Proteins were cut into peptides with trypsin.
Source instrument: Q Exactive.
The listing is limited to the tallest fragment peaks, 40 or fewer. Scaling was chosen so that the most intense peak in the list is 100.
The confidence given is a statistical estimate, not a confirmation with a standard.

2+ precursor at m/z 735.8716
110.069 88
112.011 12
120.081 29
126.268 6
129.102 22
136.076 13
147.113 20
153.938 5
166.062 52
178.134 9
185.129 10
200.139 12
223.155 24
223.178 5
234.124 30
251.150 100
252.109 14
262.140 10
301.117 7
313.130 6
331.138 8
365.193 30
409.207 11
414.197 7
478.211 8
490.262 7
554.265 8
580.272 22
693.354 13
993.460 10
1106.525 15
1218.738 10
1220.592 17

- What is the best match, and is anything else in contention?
  #1 IHNIANDIGNFDK	near certain

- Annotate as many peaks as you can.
  251.150 b2; 110.069 H immonium; 365.193 b3; 120.081 F immonium; 223.155 a2; 129.102 y1-18; 580.272 y5; 147.113 y1; 1220.592 y11; 252.109 internal HN; 693.354 y6; 409.207 y3; 993.460 y9; 262.140 y2; 185.129 internal IA; 414.197 internal IAND